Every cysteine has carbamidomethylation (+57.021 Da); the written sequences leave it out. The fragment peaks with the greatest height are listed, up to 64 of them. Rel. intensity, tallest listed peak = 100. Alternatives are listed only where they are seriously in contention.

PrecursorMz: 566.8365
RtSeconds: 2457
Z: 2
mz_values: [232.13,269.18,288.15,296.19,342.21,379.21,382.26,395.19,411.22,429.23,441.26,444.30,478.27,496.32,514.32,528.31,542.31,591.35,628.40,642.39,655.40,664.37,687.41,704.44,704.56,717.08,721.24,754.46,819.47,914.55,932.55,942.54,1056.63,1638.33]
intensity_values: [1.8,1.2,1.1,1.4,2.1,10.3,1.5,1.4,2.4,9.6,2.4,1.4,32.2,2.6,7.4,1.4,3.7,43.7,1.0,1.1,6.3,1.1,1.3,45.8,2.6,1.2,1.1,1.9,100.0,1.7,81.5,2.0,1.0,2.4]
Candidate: SLLDLIVFGR
Confidence: confident
Modified residues: none; Molecular formula: C53H89N13O14; Calculated mass: 1131.6652 Da; Mass error: -6.0 ppm; Share of listed intensity explained: 92%; Protein match: Succinate dehydrogenase [ubiquinone] flavoprotein subunit, mitochondrial (PDIGIT_LOCUS4577, A0A9W4XH75); Taxon: Periconia digitata; Neutral mass: 1131.658 Da; Specificity: one end was not made by the enzyme; Order not shown by the fragments: S1-L2, G9-R10
Peaks accounted for: y2+ at 232.13 | b3-H2O+ at 296.19 | y3+ at 379.21 | b4-H2O+ at 411.22 | b4+ at 429.23 | y4+ at 478.27 | y9-H2O++ at 514.32 | b5+ at 542.31 | y5+ at 591.35 | b6+ at 655.40 | y6-NH3+ at 687.41 | y6+ at 704.44 | b7+ at 754.46 | y7+ at 819.47 | y8-H2O+ at 914.55 | y8+ at 932.55

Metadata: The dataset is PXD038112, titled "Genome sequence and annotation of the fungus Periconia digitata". Origin (species): Periconia digitata. Sample conditions: strain: Y3 (CNCM I-4278); material: mycelium. Peptides were produced with trypsin as the protease. Note that the instrument was timsTOF Pro.